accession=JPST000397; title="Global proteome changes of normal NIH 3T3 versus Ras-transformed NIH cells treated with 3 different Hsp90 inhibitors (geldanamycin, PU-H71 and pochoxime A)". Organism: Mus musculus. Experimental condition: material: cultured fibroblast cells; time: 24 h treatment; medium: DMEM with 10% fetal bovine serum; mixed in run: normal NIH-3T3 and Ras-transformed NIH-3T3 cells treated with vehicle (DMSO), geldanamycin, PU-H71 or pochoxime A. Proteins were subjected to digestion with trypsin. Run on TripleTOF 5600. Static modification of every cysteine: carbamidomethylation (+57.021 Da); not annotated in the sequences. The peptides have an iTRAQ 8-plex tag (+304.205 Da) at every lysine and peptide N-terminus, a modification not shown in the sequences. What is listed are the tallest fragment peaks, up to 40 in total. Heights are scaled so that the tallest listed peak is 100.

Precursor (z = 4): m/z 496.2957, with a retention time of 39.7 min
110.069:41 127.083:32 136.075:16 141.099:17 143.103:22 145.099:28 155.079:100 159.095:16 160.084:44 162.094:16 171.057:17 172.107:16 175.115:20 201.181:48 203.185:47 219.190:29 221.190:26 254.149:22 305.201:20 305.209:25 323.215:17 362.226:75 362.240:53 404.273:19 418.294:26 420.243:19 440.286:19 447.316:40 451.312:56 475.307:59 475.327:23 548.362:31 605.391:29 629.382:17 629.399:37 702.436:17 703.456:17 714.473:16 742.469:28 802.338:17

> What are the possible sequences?
1. GLPGLPGVPGMPGPK	99%

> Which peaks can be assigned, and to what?
y1: 451.312
y2: 548.362
y3: 605.391
y4: 702.436
b1: 362.240
b2: 475.327
b4: 629.399
b5: 742.469
a2: 447.316
a5: 714.473
int PGV: 254.149
whole tag: 305.209